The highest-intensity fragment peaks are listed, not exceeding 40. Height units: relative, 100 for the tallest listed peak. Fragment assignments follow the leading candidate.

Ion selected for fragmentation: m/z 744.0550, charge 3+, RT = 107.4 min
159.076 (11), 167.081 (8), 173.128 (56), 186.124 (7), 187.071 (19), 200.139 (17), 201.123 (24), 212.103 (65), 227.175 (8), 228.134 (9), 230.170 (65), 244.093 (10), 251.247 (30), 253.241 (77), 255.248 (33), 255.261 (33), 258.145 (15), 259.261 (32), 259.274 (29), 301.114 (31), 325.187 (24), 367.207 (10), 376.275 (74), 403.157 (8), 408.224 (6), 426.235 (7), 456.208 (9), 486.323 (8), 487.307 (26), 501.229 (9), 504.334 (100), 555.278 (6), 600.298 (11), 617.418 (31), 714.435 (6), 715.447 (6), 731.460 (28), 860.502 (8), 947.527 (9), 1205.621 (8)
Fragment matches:
m/z 376.275: y_1 +K[+229.1629]
m/z 504.334: y_2 +Q
m/z 617.418: y_3 +I
m/z 731.460: y_4 +N
m/z 860.502: y_5 +E
m/z 947.527: y_6 +S
m/z 1205.621: y_9 +GSN
m/z 201.123: b_2 +SL
m/z 258.145: b_3 +G
m/z 501.229: b_5 +EN
m/z 600.298: b_6 +V
m/z 486.323: y_2-H2O
m/z 487.307: y_2-NH3
m/z 714.435: y_4-NH3
m/z 173.128: a_2
m/z 159.076: internal-TG
m/z 187.071: internal-GE
m/z 200.139: internal-NL-CO
m/z 212.103: internal-PN
m/z 228.134: internal-NL
m/z 244.093: internal-EN
m/z 301.114: internal-GEN
m/z 325.187: internal-PNL
m/z 426.235: internal-PNLT
m/z 230.170: whole tag
Possible sequences:
- SLGENVPNLTGSNSENIQK[+229.1629] (firm, 99%)
Modifications: a TMT 6/10/11-plex tag on K19
Chemical formula: C90[13C]4H157N26[15N]O35
Monoisotopic mass: 2229.1440 Da
Matched intensity: 69%
Precursor neutral mass: 2229.143 Da
Order taken from the database: S1-L2, E4-N5, P7-T10, G11-N13

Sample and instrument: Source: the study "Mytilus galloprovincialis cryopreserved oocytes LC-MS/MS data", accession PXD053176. Sample: Mytilus galloprovincialis. The sample: material: oocytes; multiplexed conditions: seawater control, DMSO 1.5 M, ethylene glycol 1.5 M, each cryoprotectant with flash freezing or monitored slow freezing; fraction: 3. The protease here was trypsin. Mass spectrometer used: LTQ Orbitrap Elite.